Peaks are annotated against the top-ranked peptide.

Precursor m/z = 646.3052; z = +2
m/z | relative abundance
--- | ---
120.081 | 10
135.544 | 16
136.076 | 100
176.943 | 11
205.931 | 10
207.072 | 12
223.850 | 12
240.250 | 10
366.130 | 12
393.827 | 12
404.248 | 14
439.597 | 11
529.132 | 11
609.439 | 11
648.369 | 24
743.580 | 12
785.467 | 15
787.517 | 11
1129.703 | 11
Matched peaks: F immonium (120.081), Y immonium (136.076), b3 (366.130), y4 (404.248), y6 (648.369)
Candidate: SDYFMPFSIGK
Conf.: 0.90
Other possibilities: none
Calculated mass: 1290.5955 Da
Precursor error: +0.3 ppm
Backbone bonds with an ion: 3 of 10
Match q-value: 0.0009
Source protein: Cytochrome P450 2C55 (Cyp2c55, Q9D816)
Location: 422-432
Observed mass: 1290.596 Da
Order not fixed by the main ion series: S1-Y3, F4-M5, P6-F7, S8-K11

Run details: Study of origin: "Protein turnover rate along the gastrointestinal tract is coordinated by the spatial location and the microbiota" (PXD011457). The specimen is from Mus musculus. Conditions of this sample: fraction: SAX fraction pH 3. Digestion was done with trypsin. The fragments were produced by HCD.